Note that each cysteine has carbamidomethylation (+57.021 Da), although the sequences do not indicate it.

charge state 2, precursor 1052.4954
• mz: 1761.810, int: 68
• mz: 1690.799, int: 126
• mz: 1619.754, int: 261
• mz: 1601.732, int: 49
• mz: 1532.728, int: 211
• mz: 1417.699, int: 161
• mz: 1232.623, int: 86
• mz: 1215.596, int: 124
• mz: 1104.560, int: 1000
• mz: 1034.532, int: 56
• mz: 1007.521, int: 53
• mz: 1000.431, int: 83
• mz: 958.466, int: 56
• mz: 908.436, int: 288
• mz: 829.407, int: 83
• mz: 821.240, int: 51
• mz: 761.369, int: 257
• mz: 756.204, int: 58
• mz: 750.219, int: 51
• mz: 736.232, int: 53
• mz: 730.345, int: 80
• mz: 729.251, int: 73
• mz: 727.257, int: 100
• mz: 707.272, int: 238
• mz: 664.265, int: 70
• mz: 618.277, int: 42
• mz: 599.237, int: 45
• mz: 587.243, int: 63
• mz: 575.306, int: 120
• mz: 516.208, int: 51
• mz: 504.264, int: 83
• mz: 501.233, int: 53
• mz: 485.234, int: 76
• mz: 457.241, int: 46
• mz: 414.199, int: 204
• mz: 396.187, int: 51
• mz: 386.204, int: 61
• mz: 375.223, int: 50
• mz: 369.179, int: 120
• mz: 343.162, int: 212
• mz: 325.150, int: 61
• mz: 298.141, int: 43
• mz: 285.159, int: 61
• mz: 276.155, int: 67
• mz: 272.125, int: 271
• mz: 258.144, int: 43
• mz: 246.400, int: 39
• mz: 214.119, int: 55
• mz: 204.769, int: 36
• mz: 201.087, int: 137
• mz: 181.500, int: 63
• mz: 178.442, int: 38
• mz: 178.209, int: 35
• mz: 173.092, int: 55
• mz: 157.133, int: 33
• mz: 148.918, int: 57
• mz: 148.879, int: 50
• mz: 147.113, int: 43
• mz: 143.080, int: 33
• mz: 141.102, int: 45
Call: AEAAAASDGQQPVFGEAEVEK (prob. 0.99)
Modifications: none | Precursor error: +0.3 ppm | Matched intensity: 70% | Species: Pisum sativum | Measured neutral mass: 2102.976 Da
Annotation: 143.080 [internal AA] | 147.113 [y1] | 173.092 [a2] | 201.087 [b2] | 214.119 [internal AAA] | 258.144 [y2-H2O] | 272.125 [b3] | 276.155 [y2] | 285.159 [internal AAAA] | 325.150 [b4-H2O] | 343.162 [b4] | 375.223 [y3] | 386.204 [a5] | 396.187 [b5-H2O] | 414.199 [b5] | 457.241 [a6] | 485.234 [b6] | 504.264 [y4] | 575.306 [y5] | 761.369 [y7] | 908.436 [y8] | 1000.431 [b11] | 1104.560 [y10] | 1215.596 [y11-NH3] | 1232.623 [y11] | 1417.699 [y13] | 1532.728 [y14] | 1601.732 [y15-H2O] | 1619.754 [y15] | 1690.799 [y16]

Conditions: Source organism: Lathyrus oleraceus. Proteolysis was carried out with trypsin. Mass spectrometer used: Orbitrap Eclipse.